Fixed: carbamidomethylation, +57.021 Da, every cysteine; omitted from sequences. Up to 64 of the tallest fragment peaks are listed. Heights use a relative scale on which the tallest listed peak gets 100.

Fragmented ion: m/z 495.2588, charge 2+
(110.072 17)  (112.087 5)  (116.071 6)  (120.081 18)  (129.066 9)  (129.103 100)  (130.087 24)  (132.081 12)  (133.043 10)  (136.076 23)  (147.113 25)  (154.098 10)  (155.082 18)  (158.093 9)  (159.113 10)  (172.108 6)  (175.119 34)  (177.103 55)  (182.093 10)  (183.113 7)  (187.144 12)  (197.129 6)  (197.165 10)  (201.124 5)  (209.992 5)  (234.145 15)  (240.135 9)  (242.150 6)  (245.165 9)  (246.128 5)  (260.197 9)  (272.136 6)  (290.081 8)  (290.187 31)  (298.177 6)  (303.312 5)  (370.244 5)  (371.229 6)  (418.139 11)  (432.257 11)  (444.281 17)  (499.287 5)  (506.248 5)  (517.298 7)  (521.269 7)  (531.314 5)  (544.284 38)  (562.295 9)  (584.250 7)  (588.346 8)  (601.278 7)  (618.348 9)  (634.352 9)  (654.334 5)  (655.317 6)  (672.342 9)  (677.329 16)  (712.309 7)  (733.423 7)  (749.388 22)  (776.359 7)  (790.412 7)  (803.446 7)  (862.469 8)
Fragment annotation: 129.103 -> y1-18; 130.087 -> y1-17; 133.043 -> imm C(cam); 147.113 -> y1; 172.108 -> a2; 182.093 -> b2-18; 260.197 -> y2; 370.244 -> y3-18; 371.229 -> y3-17; 499.287 -> y4-18; 517.298 -> y4; 584.250 -> b5-18; 677.329 -> y5; 712.309 -> b6-18; 790.412 -> y6
Possible sequences:
* QALCEQLK (prob. 99%)
Molecular formula: C41H72N12O14S
Source protein: E3 UFM1-protein ligase 1 (Ufl1, Q8CCJ3)
Location: 669-676
Organism: Mus musculus
Order taken from the database: Q1-A2, E5-Q6

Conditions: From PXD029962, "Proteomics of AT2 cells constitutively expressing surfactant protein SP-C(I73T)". In terms of species, the sample is from Mus musculus. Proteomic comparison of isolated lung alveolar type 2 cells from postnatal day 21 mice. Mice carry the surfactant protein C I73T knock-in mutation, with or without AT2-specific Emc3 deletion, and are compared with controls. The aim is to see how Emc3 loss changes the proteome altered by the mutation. Digestion of the proteins employed trypsin. The spectra come from Q Exactive HF, and fragmentation was by HCD.